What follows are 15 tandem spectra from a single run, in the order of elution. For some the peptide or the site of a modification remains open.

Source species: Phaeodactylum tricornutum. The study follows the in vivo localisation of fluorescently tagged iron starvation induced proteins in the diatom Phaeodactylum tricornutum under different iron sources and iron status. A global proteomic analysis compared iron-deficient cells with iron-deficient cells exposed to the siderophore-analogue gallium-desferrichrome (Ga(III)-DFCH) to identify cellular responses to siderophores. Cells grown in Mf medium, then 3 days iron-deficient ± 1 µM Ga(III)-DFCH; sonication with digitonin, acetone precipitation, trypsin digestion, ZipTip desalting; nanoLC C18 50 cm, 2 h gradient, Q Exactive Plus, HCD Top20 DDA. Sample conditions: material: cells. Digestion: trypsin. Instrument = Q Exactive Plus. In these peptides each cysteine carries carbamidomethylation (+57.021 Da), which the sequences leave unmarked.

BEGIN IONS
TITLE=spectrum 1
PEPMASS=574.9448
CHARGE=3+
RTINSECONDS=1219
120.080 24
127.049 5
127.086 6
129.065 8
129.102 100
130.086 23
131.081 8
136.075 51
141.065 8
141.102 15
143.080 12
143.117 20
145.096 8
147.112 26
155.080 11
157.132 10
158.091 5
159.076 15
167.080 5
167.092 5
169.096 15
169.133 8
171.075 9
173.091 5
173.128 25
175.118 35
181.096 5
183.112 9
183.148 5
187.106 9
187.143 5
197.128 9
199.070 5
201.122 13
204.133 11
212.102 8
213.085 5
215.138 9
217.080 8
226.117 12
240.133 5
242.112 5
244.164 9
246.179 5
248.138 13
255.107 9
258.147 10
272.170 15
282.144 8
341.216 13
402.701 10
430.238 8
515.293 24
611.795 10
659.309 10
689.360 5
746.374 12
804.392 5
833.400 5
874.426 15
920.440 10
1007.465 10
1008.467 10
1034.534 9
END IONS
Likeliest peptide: GNTATSAISSSSTQTGPR
Match probability: 90%
Chemical formula: C67H115N23O30 | Bonds covered: 7 of 17 | Species: Phaeodactylum tricornutum
Interpreted peaks: y1+ at 175.118, y2+ at 272.170, y4+ at 430.238, y7+ at 746.374, y8+ at 833.400, y9+ at 920.440, y10+ at 1007.465, y1-NH3+ at 158.091, b3-H2O+ at 255.107, y10+ isotope at 1008.467

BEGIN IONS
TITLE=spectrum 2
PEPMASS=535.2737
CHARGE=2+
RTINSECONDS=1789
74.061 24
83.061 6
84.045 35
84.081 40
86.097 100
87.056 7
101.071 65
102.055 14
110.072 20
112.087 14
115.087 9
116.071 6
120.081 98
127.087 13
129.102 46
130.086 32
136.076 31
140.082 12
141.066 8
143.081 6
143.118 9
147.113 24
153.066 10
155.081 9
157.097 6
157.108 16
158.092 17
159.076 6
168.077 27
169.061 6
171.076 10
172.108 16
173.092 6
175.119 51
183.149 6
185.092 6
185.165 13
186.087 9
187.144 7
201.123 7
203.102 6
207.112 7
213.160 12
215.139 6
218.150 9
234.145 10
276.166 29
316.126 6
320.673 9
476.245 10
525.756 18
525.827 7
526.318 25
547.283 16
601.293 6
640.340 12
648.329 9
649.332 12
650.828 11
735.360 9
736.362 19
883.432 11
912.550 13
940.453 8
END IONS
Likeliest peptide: TTDLYLESK
Match probability: 90%
Chemical formula: C47H76N10O18 | Bonds covered: 3 of 8 | Species: Phaeodactylum tricornutum
Interpreted peaks: y1+ at 147.113, y2+ at 234.145, b2+ at 203.102, y1-H2O+ at 129.102, y1-NH3+ at 130.086, y8-NH3++ at 476.245, b2-H2O+ at 185.092, a1+ at 74.061, imm. E-H2O at 84.045, imm. K-NH3 at 84.081, imm. L/I at 86.097, imm. E at 102.055, imm. Y at 136.076

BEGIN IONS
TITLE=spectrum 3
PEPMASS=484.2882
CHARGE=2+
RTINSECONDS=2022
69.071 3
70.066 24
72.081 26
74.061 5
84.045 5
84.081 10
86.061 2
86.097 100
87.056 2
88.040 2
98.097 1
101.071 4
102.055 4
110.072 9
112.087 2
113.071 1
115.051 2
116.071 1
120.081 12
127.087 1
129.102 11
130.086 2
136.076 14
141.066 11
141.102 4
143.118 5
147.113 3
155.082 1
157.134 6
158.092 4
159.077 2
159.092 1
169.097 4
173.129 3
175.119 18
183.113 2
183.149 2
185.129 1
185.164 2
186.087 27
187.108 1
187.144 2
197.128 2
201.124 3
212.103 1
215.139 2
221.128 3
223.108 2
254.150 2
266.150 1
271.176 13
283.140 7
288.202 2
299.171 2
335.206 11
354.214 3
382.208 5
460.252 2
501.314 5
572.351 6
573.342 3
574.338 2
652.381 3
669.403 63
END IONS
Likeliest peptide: GGAIPANVLR
Match probability: 99%
Chemical formula: C42H74N14O12 | Bonds covered: 7 of 9 | Species: Phaeodactylum tricornutum
Interpreted peaks: y1+ at 175.119, y2+ at 288.202, y4+ at 501.314, y5+ at 572.351, y6+ at 669.403, y6++ at 335.206, b2+ at 115.051, b3+ at 186.087, b4+ at 299.171, y2-NH3+ at 271.176, y6-NH3+ at 652.381, a2+ at 87.056, a3+ at 158.092, internal PA-CO at 141.102, internal AI-CO at 157.134, internal PA at 169.097, internal AI at 185.129, internal PAN at 283.140, internal PANV at 382.208, imm. P at 70.066, imm. V at 72.081, imm. L/I at 86.097, imm. R-NH3 at 112.087

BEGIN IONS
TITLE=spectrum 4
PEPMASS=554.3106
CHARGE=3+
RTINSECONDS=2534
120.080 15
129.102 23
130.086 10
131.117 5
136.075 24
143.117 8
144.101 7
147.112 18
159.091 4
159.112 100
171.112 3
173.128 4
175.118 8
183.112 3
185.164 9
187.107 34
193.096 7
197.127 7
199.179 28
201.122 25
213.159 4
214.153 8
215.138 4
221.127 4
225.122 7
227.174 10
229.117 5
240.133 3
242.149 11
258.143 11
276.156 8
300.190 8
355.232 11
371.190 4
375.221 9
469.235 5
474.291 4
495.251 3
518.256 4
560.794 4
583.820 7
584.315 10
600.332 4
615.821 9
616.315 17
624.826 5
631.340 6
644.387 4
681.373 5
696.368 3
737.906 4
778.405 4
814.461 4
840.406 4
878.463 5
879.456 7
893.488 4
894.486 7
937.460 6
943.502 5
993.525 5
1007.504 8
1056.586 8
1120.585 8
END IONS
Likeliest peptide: SVLIQLEEM[+15.9949]KVVEK
Match probability: 99%
Chemical formula: C73H129N17O24S | Bonds covered: 10 of 13 | Species: Phaeodactylum tricornutum
Interpreted peaks: y1+ at 147.112, y2+ at 276.156, y3+ at 375.221, y4+ at 474.291, y7+ at 878.463, y8+ at 1007.504, y9+ at 1120.585, y9++ at 560.794, y10++ at 624.826, y11++ at 681.373, y12++ at 737.906, b2+ at 187.107, b3+ at 300.190, y1-H2O+ at 129.102, y1-NH3+ at 130.086, y2-H2O+ at 258.143, y7-CH4SO+ at 814.461, y8-CH4SO+ at 943.502, y8-H2O++ at 495.251, y9-CH4SO+ at 1056.586, y10-H2O++ at 615.821, y10-NH3++ at 616.315, b8-H2O+ at 894.486, a2+ at 159.112, internal VL-CO at 185.164, internal LI-CO at 199.179, internal VE-CO at 201.122, internal VL at 213.159, internal IQ-CO at 214.153, internal LI at 227.174, internal VE at 229.117, internal IQ at 242.149, internal LIQ at 355.232, internal QLE at 371.190

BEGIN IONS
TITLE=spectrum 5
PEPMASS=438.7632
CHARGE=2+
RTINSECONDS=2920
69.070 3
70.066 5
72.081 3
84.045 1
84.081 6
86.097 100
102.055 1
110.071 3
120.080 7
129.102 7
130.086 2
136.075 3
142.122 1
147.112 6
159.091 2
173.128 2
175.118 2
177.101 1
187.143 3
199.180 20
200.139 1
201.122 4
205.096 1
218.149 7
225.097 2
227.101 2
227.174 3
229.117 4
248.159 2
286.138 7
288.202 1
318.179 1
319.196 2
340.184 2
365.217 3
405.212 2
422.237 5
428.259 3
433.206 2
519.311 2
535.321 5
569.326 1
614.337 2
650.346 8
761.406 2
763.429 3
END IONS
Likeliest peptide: IIDLGFAK
Match probability: 99%
Chemical formula: C42H69N9O11 | Bonds covered: 7 of 7 | Species: Phaeodactylum tricornutum
Interpreted peaks: y1+ at 147.112, y2+ at 218.149, y3+ at 365.217, y4+ at 422.237, y5+ at 535.321, y6+ at 650.346, y7+ at 763.429, b2+ at 227.174, y1-H2O+ at 129.102, y1-NH3+ at 130.086, y2-H2O+ at 200.139, y2-NH3+ at 201.122, y4-NH3+ at 405.212, a2+ at 199.180, internal GF-CO at 177.101, internal GF at 205.096, internal ID at 229.117, internal DLG at 286.138, internal LGF at 318.179, internal DLGF at 433.206, imm. K-NH3 at 84.081, imm. L/I at 86.097, imm. F at 120.080

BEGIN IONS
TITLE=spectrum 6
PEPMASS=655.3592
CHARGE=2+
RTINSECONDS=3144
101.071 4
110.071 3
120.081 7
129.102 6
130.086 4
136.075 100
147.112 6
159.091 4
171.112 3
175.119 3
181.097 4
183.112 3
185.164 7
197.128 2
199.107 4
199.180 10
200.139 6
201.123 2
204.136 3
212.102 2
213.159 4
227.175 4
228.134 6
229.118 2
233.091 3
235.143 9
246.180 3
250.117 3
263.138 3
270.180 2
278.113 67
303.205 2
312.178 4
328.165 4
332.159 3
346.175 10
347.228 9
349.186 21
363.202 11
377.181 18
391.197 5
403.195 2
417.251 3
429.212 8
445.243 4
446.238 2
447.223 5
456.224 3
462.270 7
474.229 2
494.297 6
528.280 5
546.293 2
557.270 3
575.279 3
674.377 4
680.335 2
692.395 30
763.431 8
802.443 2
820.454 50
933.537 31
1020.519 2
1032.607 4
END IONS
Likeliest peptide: GGYVLGAPTFTVK
Match probability: 99%
Chemical formula: C62H96N14O17 | Bonds covered: 9 of 12 | Species: Phaeodactylum tricornutum
Interpreted peaks: y1+ at 147.112, y2+ at 246.180, y3+ at 347.228, y4+ at 494.297, y6+ at 692.395, y7+ at 763.431, y8+ at 820.454, y9+ at 933.537, y10+ at 1032.607, b3+ at 278.113, b4+ at 377.181, y1-H2O+ at 129.102, y1-NH3+ at 130.086, y8-H2O+ at 802.443, a3+ at 250.117, a4+ at 349.186, internal LG at 171.112, internal PT-H2O at 181.097, internal TV-H2O at 183.112, internal VL-CO at 185.164, internal PT at 199.107, internal TV at 201.123, internal VL at 213.159, internal YV-CO at 235.143, internal YV at 263.138, internal VLG at 270.180, internal PTF-H2O at 328.165, internal PTF at 346.175, internal PTFT at 447.223, internal PTFTV at 546.293, imm. F at 120.081, imm. Y at 136.075

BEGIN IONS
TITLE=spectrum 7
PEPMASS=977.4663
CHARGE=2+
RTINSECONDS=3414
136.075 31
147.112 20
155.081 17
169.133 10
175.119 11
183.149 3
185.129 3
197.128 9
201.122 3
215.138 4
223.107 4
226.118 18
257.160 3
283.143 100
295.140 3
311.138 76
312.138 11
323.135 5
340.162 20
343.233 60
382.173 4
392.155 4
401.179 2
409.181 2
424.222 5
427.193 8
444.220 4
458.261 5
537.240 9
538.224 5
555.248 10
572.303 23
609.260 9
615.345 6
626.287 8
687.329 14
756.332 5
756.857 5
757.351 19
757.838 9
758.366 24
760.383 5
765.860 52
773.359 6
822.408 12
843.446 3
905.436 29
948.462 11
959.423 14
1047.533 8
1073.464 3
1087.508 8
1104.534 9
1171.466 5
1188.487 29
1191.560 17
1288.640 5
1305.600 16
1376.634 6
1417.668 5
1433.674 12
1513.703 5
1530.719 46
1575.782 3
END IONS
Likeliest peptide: FYLPGANSQAFADNDPVK
Match probability: 90%
Chemical formula: C89H128N22O28 | Bonds covered: 14 of 17 | Species: Phaeodactylum tricornutum
Interpreted peaks: y1+ at 147.112, y3+ at 343.233, y4+ at 458.261, y5+ at 572.303, y6+ at 687.329, y7+ at 758.366, y8+ at 905.436, y10+ at 1104.534, y11+ at 1191.560, y12+ at 1305.600, y13+ at 1376.634, y14+ at 1433.674, y15+ at 1530.719, y15++ at 765.860, y16++ at 822.408, b2+ at 311.138, b3+ at 424.222, y10-NH3+ at 1087.508, y15-NH3+ at 1513.703, y15-H2O++ at 756.857, y15-NH3++ at 757.351, a2+ at 283.143, internal PG at 155.081, internal PV-CO at 169.133, internal PV at 197.128, internal PGA at 226.118, internal PGAN at 340.162, internal ANSQ at 401.179, internal PGANS at 427.193, internal PGANSQ at 555.248, imm. Y at 136.075

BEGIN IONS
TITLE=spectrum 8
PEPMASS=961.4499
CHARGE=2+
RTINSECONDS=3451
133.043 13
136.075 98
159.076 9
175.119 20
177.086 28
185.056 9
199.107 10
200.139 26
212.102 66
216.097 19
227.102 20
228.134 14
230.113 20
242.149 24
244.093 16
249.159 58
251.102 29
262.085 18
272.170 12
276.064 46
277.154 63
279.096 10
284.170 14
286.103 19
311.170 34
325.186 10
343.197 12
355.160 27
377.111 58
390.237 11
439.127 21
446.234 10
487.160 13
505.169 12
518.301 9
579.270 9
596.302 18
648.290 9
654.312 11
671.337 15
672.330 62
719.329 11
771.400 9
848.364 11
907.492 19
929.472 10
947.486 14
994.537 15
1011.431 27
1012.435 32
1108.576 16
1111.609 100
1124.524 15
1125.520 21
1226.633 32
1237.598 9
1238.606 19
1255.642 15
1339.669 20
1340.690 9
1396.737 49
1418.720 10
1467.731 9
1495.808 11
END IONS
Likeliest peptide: YIIQTSGTTLGATCDYSA
Match probability: 90%
Chemical formula: C82H128N20O31S | Bonds covered: 3 of 17 | Species: Phaeodactylum tricornutum
Interpreted peaks: y2+ at 177.086, b2+ at 277.154, b3+ at 390.237, y2-H2O+ at 159.076, b9-H2O+ at 947.486, a2+ at 249.159, internal GAT-H2O at 212.102, internal GAT at 230.113, internal LGA at 242.149, internal IQT-H2O at 325.186, internal IQT at 343.197, internal TCD at 377.111, internal CDY at 439.127, imm. C(cam) at 133.043, imm. Y at 136.075

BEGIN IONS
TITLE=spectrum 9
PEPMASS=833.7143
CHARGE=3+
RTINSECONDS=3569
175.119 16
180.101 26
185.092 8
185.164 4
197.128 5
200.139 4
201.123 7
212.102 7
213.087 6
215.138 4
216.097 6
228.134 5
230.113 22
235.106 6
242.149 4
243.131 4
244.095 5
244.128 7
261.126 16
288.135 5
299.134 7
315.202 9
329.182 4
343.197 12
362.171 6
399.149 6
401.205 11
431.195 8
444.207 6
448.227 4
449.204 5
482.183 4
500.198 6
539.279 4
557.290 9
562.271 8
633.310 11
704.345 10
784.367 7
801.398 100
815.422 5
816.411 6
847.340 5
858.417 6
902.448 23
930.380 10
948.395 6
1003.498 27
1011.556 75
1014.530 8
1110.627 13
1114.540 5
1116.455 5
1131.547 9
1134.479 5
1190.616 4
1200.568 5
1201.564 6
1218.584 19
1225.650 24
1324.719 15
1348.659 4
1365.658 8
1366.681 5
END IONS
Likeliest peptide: IM[+15.9949]TSPDGETWFSQTTPAANSWR
Match probability: 99%
Chemical formula: C109H159N29O37S | Bonds covered: 16 of 21 | Species: Phaeodactylum tricornutum
Interpreted peaks: y1+ at 175.119, y3+ at 448.227, y4+ at 562.271, y5+ at 633.310, y6+ at 704.345, y7+ at 801.398, y7++ at 401.205, y8+ at 902.448, y9+ at 1003.498, y10+ at 1131.547, y11+ at 1218.584, y12+ at 1365.658, b2+ at 261.126, b3+ at 362.171, b4+ at 449.204, b8+ at 847.340, b9+ at 948.395, b10+ at 1134.479, y7-NH3+ at 784.367, y10-NH3+ at 1114.540, y11-H2O+ at 1200.568, y11-NH3+ at 1201.564, b2-CH4SO+ at 197.128, b4-H2O+ at 431.195, b9-H2O+ at 930.380, b10-H2O+ at 1116.455, internal SP at 185.092, internal QT-H2O at 212.102, internal PD at 213.087, internal SQ at 216.097, internal QT at 230.113, internal FS at 235.106, internal TW at 288.135, internal PDGE at 399.149, internal PDGET at 500.198

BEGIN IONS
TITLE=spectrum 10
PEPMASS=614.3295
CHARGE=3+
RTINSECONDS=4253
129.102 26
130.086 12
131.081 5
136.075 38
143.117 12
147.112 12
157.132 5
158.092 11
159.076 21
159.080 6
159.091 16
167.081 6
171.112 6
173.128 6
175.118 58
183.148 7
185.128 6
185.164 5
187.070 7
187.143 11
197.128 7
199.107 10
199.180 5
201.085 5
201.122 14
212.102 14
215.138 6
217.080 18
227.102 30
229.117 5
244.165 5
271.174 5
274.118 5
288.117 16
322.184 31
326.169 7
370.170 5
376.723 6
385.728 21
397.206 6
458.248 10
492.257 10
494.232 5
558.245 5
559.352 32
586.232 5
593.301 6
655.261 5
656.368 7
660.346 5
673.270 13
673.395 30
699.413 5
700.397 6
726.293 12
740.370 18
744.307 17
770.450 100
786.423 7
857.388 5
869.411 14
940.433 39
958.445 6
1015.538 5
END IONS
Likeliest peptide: DWFHSAITLPNSAILR
Match probability: 99%
Chemical formula: C85H129N23O23 | Bonds covered: 9 of 15 | Species: Phaeodactylum tricornutum
Interpreted peaks: y1+ at 175.118, y5+ at 559.352, y6+ at 673.395, y7+ at 770.450, y7++ at 385.728, b4+ at 586.232, b5+ at 673.270, b6+ at 744.307, b7+ at 857.388, b8+ at 958.445, y1-NH3+ at 158.092, y2-NH3+ at 271.174, y6-NH3+ at 656.368, y7-H2O++ at 376.723, b5-H2O+ at 655.261, b6-H2O+ at 726.293, b8-H2O+ at 940.433, a2+ at 274.118, a4+ at 558.245, internal SA-CO at 131.081, internal AI-CO at 157.132, internal SA at 159.076, internal AI at 185.128, internal IT-CO at 187.143, internal IT-H2O at 197.128, internal PN at 212.102, internal IT at 215.138, internal PNSA at 370.170, imm. W at 159.091

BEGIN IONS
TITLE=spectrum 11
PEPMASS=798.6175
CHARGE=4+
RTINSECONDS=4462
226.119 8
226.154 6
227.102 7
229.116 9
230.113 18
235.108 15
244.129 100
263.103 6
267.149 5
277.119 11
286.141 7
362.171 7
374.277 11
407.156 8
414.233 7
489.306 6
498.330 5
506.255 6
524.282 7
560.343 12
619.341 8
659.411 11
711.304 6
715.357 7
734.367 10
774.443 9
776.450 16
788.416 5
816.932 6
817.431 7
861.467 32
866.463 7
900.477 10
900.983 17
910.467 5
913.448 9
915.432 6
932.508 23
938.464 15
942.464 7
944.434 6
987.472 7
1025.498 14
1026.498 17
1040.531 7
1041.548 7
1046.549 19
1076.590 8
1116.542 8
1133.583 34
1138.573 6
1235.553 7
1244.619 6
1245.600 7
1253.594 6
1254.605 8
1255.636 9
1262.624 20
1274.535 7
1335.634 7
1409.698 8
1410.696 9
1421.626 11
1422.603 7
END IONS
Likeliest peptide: DVFSGDWNDDKAVADFFESNASDVADKVK
Match probability: 90%
Chemical formula: C140H203N35O51 | Bonds covered: 12 of 28 | Species: Phaeodactylum tricornutum
Interpreted peaks: y3+ at 374.277, y4+ at 489.306, y5+ at 560.343, y6+ at 659.411, y7+ at 774.443, y8+ at 861.467, y9+ at 932.508, y10+ at 1046.549, y11+ at 1133.583, y12+ at 1262.624, y13+ at 1409.698, b3+ at 362.171, y12-H2O+ at 1244.619, y12-NH3+ at 1245.600, internal VAD at 286.141, internal FSGD at 407.156, internal DKAV at 414.233, y13+ isotope at 1410.696
Probably mixed in: LDLPKPDFNVDLSGFDLTTER (3+, m/z 798.07): y4+ at 506.255, y5+ at 619.341, y6+ at 734.367, y8+ at 938.464, y9+ at 1025.498, y10+ at 1138.573

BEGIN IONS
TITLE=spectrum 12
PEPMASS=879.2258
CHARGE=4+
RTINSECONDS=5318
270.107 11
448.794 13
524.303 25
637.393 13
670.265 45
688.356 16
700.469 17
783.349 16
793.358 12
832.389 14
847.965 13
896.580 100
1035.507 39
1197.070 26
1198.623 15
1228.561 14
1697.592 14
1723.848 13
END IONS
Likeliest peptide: VGEDAHLALEPYKEGIPLNDDDLLPVLVDILK
Match probability: 60%
Also possible: other (40%)
Interpreted peaks: y6+ at 700.469, y8+ at 896.580, y8++ at 448.794, b10+ at 1035.507, internal PVLVDI at 637.393, internal PLNDDD at 670.265

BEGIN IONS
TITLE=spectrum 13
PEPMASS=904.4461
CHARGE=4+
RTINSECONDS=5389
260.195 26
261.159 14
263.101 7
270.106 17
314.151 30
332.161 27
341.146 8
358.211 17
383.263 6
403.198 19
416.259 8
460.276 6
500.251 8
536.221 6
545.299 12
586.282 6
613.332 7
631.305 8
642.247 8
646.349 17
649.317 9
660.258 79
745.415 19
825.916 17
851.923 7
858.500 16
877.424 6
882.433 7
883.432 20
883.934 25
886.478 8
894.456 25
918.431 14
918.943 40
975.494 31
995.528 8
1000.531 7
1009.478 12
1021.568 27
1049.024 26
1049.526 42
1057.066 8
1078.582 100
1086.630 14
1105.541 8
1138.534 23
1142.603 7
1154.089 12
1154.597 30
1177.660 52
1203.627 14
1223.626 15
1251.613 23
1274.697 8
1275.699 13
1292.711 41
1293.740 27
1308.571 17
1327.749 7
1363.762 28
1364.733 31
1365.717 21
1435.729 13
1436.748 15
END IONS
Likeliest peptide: LLDGSYPGDAGFDPLFLADSQALLEDYRDAEIK
Match probability: 90%
Chemical formula: C163H244N38O55 | Bonds covered: 14 of 32 | Species: Phaeodactylum tricornutum
Interpreted peaks: y2+ at 260.195, y4+ at 460.276, y7+ at 894.456, y8+ at 1009.478, y9+ at 1138.534, y10+ at 1251.613, y12+ at 1435.729, y14++ at 825.916, y15++ at 883.432, y16++ at 918.943, y17++ at 975.494, y18++ at 1049.024, y20++ at 1154.089, b6+ at 649.317, b13+ at 1308.571, y7-NH3+ at 877.424, b6-H2O+ at 631.305, internal PGD at 270.106, internal PGDA at 341.146, internal PLF at 358.211, y15++ isotope at 883.934, y18++ isotope at 1049.526, y20++ isotope at 1154.597

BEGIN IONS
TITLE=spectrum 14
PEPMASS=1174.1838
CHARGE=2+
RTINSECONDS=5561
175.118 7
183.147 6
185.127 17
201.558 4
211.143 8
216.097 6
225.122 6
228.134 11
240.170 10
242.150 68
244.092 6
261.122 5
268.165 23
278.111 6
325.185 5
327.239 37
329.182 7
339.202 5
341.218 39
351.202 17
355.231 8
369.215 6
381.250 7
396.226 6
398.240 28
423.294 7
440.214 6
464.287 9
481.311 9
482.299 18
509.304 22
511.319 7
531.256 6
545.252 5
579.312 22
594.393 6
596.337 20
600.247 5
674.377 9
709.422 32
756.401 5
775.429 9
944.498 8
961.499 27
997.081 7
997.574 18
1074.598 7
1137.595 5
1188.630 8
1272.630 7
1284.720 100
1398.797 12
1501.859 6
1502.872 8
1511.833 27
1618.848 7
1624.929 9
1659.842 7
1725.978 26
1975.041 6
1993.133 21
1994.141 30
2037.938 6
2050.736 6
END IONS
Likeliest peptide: LAGLPGITLNLPIIGETYLGPPK
Match probability: 99%
Chemical formula: C111H183N25O30 | Bonds covered: 15 of 22 | Species: Phaeodactylum tricornutum
Interpreted peaks: y3+ at 341.218, y4+ at 398.240, y5+ at 511.319, y6+ at 674.377, y7+ at 775.429, y9+ at 961.499, y10+ at 1074.598, y12+ at 1284.720, y14+ at 1511.833, y15+ at 1624.929, y16+ at 1725.978, y19+ at 1993.133, y19++ at 997.081, b2+ at 185.127, b3+ at 242.150, b4+ at 355.231, b6+ at 509.304, a4+ at 327.239, a6+ at 481.311, internal LP-CO at 183.147, internal LP at 211.143, internal LN at 228.134, internal GLP at 268.165, internal NLP at 325.185, internal TLN at 329.182, internal AGLP at 339.202, internal PGIT at 369.215, internal LPGI at 381.250, internal PGITL at 482.299, internal PGITLN at 596.337, y19+ isotope at 1994.141

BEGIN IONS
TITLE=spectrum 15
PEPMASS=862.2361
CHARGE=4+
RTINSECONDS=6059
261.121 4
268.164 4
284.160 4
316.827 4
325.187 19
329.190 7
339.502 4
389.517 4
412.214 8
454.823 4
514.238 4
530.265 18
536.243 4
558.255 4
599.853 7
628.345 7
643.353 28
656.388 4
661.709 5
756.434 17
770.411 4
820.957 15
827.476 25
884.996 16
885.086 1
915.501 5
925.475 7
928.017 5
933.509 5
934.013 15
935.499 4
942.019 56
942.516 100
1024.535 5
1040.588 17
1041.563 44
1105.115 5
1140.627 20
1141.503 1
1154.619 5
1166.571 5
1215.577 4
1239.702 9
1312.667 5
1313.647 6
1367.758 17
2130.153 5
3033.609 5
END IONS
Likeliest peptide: IIQHTLEIIHLLTDQNPVQVVVDAIINSGPR
Match probability: 99%
Chemical formula: C154H257N43O46 | Bonds covered: 14 of 30 | Species: Phaeodactylum tricornutum
Interpreted peaks: y3+ at 329.190, y5+ at 530.265, y6+ at 643.353, y7+ at 756.434, y8+ at 827.476, y10+ at 1041.563, y11+ at 1140.627, y12+ at 1239.702, y13+ at 1367.758, b10++ at 599.853, b11++ at 656.388, b14++ at 820.957, b15++ at 884.996, b16++ at 942.019, b16+++ at 628.345, y9-NH3+ at 925.475, y10-NH3+ at 1024.535, b16-NH3++ at 933.509, internal PVQ at 325.187, b16++ isotope at 942.516